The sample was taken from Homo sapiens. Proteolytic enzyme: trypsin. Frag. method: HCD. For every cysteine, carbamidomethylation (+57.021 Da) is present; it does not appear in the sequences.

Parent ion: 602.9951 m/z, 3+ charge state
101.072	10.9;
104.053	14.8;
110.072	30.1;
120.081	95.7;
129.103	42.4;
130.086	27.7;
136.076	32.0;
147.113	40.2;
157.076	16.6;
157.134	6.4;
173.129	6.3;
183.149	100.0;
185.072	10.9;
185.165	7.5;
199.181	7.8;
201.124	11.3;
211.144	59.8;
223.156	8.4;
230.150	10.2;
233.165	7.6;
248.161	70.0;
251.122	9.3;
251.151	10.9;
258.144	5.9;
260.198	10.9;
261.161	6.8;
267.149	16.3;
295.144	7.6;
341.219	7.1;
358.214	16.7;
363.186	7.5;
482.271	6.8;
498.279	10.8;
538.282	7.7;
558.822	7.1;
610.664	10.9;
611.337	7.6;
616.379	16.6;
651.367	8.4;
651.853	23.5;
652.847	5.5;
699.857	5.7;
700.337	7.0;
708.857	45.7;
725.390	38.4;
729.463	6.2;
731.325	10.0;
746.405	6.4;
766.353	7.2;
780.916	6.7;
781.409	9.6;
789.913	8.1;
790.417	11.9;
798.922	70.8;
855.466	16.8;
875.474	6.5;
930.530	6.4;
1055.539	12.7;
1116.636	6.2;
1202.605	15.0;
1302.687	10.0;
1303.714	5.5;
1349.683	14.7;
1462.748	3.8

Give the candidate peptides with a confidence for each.
1. PLFFGEGTVLRQVDTK	99%

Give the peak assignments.
- imm(Q), 101.072
- imm(F), 120.081
- y1-H2O, 129.103
- y1-NH3, 130.086
- y1, 147.113
- TV-CO internal, 173.129
- a2, 183.149
- TV internal, 201.124
- b2, 211.144
- y2-H2O, 230.150
- LF-CO internal, 233.165
- y2, 248.161
- GTV internal, 258.144
- LF internal, 261.161
- FF-CO internal, 267.149
- FF internal, 295.144
- b3, 358.214
- y3, 363.186
- y10 2+, 558.822
- y12 2+, 651.853
- y13 2+, 725.390
- y14-H2O 2+, 789.913
- y14-NH3 2+, 790.417
- y14 2+, 798.922
- y15 2+, 855.466
- y10, 1116.636
- y12, 1302.687

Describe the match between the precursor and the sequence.
We calculate m/z 602.9965, so the error is -2.3 ppm.

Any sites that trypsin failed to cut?
Number missed: 1, directly after R11.

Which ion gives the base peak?
The peak at m/z 183.149 is the ion a2, which here means the first 2 residues (PL), charge 1+, minus CO.

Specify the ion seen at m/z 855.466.
At m/z 855.466 the ion is y15 2+, which denotes the last 15 residues (LFFGEGTVLRQVDTK), charge 2+.